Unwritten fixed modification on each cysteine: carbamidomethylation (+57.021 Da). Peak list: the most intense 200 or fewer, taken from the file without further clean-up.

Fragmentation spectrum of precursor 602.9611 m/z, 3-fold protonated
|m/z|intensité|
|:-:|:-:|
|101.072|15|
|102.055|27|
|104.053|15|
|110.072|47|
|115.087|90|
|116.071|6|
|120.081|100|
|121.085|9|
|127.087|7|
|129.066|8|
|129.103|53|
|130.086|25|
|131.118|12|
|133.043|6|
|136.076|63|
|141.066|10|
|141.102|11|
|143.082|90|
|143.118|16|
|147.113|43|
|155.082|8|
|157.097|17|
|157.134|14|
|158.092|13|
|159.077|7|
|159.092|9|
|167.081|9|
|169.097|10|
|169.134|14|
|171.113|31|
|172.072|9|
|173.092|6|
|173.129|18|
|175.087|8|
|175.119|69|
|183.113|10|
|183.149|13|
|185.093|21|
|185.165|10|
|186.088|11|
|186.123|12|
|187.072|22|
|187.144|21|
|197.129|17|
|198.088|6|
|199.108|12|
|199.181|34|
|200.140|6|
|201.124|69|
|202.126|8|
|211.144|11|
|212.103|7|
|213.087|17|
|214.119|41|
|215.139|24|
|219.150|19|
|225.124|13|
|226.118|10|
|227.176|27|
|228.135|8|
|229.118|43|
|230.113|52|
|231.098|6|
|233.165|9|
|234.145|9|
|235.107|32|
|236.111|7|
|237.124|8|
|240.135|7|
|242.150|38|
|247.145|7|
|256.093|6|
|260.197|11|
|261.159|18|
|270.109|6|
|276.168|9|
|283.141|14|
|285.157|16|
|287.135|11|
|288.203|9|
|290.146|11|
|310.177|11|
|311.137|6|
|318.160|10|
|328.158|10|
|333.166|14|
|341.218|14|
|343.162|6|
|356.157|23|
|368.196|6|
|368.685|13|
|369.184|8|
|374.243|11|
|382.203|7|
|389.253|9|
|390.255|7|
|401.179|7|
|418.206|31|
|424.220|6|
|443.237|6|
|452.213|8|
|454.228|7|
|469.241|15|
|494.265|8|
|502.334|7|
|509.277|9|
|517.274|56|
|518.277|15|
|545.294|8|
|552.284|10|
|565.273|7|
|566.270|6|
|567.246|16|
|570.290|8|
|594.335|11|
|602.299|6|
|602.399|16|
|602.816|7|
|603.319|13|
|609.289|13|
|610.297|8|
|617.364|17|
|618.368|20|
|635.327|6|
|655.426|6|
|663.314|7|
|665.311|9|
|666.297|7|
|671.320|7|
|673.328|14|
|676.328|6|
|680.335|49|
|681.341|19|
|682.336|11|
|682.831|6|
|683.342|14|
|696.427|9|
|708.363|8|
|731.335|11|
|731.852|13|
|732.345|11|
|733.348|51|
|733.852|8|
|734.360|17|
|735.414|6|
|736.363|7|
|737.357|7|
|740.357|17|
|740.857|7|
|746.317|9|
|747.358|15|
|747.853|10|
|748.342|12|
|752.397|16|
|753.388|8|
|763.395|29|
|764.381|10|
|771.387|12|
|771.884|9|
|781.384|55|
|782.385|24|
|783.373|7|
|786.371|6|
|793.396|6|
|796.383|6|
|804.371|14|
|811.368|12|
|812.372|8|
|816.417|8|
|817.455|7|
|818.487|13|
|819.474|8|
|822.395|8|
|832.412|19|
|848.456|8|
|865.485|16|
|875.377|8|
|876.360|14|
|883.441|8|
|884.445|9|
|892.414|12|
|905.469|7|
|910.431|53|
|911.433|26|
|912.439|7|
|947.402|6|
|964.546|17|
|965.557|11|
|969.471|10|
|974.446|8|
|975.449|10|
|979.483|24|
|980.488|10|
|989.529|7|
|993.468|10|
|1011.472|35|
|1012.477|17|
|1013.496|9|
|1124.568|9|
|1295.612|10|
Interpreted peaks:
y1 +R	175.119
y2 +D	290.146
y3 +Q	418.206
y4 +V	517.274
y5 +Y	680.335
y6 +T	781.384
y7 +E	910.431
y8 +T	1011.472
y9 +L	1124.568
y11 +GN	1295.612
y13 2+ +PS	740.357
b1 +[Carbamyl]-V	143.082
b2 +A	214.119
b3 +N	328.158
y1-NH3	158.092
y3-NH3	401.179
y5-NH3	663.314
y7-H2O	892.414
y8-H2O	993.468
y13-NH3 2+	731.852
b3-NH3	311.137
a1	115.087
a2	186.123
ANP internal	283.141
GNL internal	285.157
VQD internal	343.162
NPSG internal	356.157
PSGNL internal	469.241
PSGNLT internal	570.290
Q immonium	101.072
E immonium	102.055
Y immonium	136.076
y4 13C	518.277
y5 13C	681.341
y13 2+ 13C	740.857
y6 13C	782.385
y7 13C	911.433
y7 13C2	912.439
y8 13C	1012.477
Leading candidate: [Carbamyl]-VANPSGNLTETYVQDR
Est. probability: 99%
Formula: C75H119N23O29; Calculated mass: 1805.8544 Da; Mass error: +3.9 ppm; Matched intensity: 32%; Source protein: Filamin-A (FLNA, P21333); Position in protein: 1297-1312; Organism: Homo sapiens; Measured neutral mass: 1805.861 Da; Residues whose order the peaks leave open: P4-S5, G6-N7

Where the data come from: Taxon: Homo sapiens. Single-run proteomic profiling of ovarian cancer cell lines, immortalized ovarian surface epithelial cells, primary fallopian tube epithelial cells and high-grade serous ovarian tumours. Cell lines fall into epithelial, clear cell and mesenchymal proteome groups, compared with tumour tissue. The proteins had been digested by trypsin. Note that fragmentation was by HCD.